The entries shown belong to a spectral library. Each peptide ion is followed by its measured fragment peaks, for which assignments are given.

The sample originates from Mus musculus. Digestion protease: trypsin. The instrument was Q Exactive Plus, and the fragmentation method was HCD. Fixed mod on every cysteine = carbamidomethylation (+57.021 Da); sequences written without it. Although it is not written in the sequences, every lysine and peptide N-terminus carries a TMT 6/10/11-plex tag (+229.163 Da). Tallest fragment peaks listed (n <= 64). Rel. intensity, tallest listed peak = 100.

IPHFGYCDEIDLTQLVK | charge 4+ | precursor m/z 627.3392
101.0710 11 imm. Q
102.0550 3 imm. E
110.0713 7 imm. H
119.0813 6
120.0806 14 imm. F
133.0426 4 imm. C(cam)
136.0752 8 imm. Y
159.0911 4
185.1641 3
196.1436 4
197.1277 10 LT-H2O internal
201.1226 14 ID-CO internal
207.1230 3 PH-CO internal
212.1020 4 TQ-H2O internal
214.1540 5
215.1382 4 LT internal
229.1174 7 ID internal
230.1125 12 TQ internal
230.1693 37 tag ion
235.1179 7 PH internal
238.1745 4 y2 2+
245.0758 5 DE internal
248.1799 4
275.1879 10
276.0637 7 CD internal
289.1853 18 b3 2+
312.1539 8
315.2583 10 a1
343.2529 43 b1
349.7403 6
362.7193 7 b4 2+
376.2741 96 y1
391.2298 25 b5 2+
405.1061 8 CDE internal
440.3052 6 b2
458.7636 16
472.7615 13 b6 2+
474.3393 4
475.3423 100 y2
481.2747 4
507.2726 5
538.7787 8
549.3688 5 a3
552.7763 10 b7 2+
577.3638 31 b3
588.4260 38 y3
597.6260 3
610.2894 59 b8 2+
660.8127 15
666.3248 3
674.8103 63 b9 2+
696.4365 4 a4
699.4568 10 y4-NH3
716.4838 10 y4
717.3548 4
724.4306 7 b4
731.3524 7 b10 2+
731.8538 9 b10 2+ iso1
781.4512 5 b5
788.8650 50 b11 2+
877.3240 4
886.9247 3 b13-H2O 2+
944.5139 6 b6
1234.4749 3
Conf.: 99%

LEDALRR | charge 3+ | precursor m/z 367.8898
102.0551 13 imm. E
110.0713 18
112.0869 12 imm. R-NH3
115.0865 7
116.0705 4
120.0807 44
157.1079 5 y1-H2O
157.1331 15 AL-CO internal
158.0918 10 y1-NH3
159.1335 4
160.1429 4
161.1401 4
173.1489 3
175.1184 65 y1
176.1589 6
178.6459 8
179.0923 3
185.1279 20 AL internal
188.1591 4
195.1122 3
207.0872 7
213.1228 4
230.1695 80 tag ion
233.1281 8
240.6547 4
247.1957 5
248.1799 48
249.6601 7 y4-NH3 2+
253.1649 5
258.1733 100 y4 2+
262.2070 9
263.1907 8
272.1702 3
288.2014 5
297.1661 4
314.1921 19 y2-NH3
315.2582 17 a1
315.6863 7 y5 2+
321.2455 9
343.2531 35 b1
344.2476 13
350.1569 4
359.2384 11
376.2743 33
380.2072 5 y6 2+
381.1982 15
400.2743 3
426.2904 7 y3-H2O
427.2753 18 y3-NH3
444.3004 17 y3
472.2953 19 b2
472.7673 5
473.7751 8
474.2699 6
491.2793 4
498.3124 10 y4-NH3
515.3381 7 y4
523.3423 14
545.3482 4
573.3443 6
587.3220 49 b3
613.3390 4 y5-NH3
658.3600 6 b4
742.3820 6 y6-NH3
Conf.: 99%

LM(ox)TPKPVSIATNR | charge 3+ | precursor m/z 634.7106
109.0760 3
112.0869 2 imm. R-NH3
158.0917 3 y1-NH3
169.1333 2
173.1491 2
175.1184 13 y1
176.1592 2
186.1523 2
188.1589 2
201.1015 2
230.1694 38 tag ion
248.1798 22
266.1491 2
272.1344 4 y2-NH3
273.2115 2
315.2581 13 a1
317.2245 3
343.2531 10 b1
373.1825 2 y3-NH3
386.2590 3
426.2903 5 b2-CH4SO
455.3157 2
461.2435 2 y4
474.1631 4
477.3286 4
490.2875 2 b2
491.3264 14
523.3257 7 b5 2+
527.3374 4 b3-CH4SO
574.3315 2 y5
575.3885 3
585.6823 5
589.3863 4
590.0181 3
598.7016 7
607.3767 3
607.7054 4
613.0436 7
613.3781 100 prec-CH4SO 3+
621.3868 2 b7 2+
629.7014 4
632.9027 5
641.4169 2 KPVS internal
655.3895 2
655.8970 3 b8-H2O 2+
656.3982 24 y10 2+
661.3589 5 y6
664.9037 2 b8 2+
675.4424 2
689.4437 3
706.9214 6 y11 2+
724.9619 3
735.4321 4
748.4400 8
804.9821 3
819.9951 3
832.5002 2
832.9998 3
840.5054 5
841.0000 11
841.5023 15
857.4800 14 y8
873.0020 3
873.5025 5
Conf.: 99%

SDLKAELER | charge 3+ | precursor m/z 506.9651
100.0759 8
102.0551 8 imm. E
110.0714 14
112.0870 6 imm. R-NH3
115.0867 6
116.0706 8
120.0807 15
136.0754 24
143.0811 7
158.0919 13 y1-NH3
167.0922 19
169.0966 11
175.1185 61 y1
176.1592 4
187.1071 23
188.1591 5
197.0915 16
206.0918 6
215.1022 13
224.1134 7
230.1694 64 tag ion
245.1803 4
248.1801 6
252.1084 7
256.1489 5
263.1909 5
301.2425 7
310.1136 5
321.1546 8
329.2376 9
338.1811 100
351.7441 4
376.2742 24
417.2450 8 y3
419.7267 5
430.2852 6
432.2274 15 b2
451.7877 10 b4 2+
458.2796 19
463.3055 6
477.3219 14
487.3060 8 b5 2+
489.3257 8
531.2462 7
536.3026 6
537.8279 5
544.3348 11 y7 2+
545.2667 7
546.2856 11 y4
551.8275 22 b6 2+
555.3023 13
591.2951 43
595.8216 6
608.3707 5 b7 2+
624.3920 5
652.8617 5
672.8893 9 b8 2+
680.8823 11
681.3831 19
681.8837 24
724.3094 9
725.4381 7
748.8897 10
840.4650 5
Conf.: 99%